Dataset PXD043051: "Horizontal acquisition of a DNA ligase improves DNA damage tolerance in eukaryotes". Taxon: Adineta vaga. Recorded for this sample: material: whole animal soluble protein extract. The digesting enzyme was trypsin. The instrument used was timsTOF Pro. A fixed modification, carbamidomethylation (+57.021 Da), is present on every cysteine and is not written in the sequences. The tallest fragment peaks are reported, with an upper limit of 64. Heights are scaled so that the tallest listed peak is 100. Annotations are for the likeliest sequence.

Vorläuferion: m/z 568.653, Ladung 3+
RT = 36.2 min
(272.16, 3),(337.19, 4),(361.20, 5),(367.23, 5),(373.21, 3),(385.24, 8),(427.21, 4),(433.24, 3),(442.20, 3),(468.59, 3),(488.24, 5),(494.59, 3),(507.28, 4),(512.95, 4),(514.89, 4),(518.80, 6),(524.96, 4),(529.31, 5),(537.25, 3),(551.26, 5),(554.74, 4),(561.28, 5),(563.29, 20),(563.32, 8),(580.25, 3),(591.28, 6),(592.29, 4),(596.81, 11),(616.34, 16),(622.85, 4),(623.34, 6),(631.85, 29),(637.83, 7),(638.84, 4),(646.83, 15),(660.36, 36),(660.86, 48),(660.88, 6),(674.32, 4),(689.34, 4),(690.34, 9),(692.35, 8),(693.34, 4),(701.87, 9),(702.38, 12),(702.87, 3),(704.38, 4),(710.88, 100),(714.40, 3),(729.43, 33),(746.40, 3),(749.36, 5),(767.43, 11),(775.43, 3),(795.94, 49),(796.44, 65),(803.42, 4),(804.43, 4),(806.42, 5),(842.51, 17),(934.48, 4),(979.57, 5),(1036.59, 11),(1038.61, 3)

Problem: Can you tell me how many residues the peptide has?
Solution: Number of residues: 16.

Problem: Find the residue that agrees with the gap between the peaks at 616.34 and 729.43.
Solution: The spacing comes out at 113.09. That corresponds to leucine or isoleucine (L/I), residue mass 113.08.

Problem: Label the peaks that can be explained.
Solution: 373.21: y3 +PEK | 529.31: y4 +R | 616.34: y5 +S | 729.43: y6 +L | 842.51: y7 +L | 979.57: y8 +H | 1036.59: y9 +G | 518.80: y9++ | 631.85: y11++ +PE | 660.36: y12++ +G | 710.88: y13++ +T | 767.43: y14++ +I | 795.94: y15++ +G | 385.24: b4 | 622.85: y11-H2O++ | 623.34: y11-NH3++ | 701.87: y13-H2O++ | 702.38: y13-NH3++ | 367.23: b4-H2O | 272.16: internal-GIT | 660.86: y12++ 13C | 796.44: y15++ 13C

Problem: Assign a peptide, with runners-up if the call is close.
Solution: LGITGPEGHLLSRPEK
Certainty: 99%
Next best: nothing close

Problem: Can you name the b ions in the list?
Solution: b4.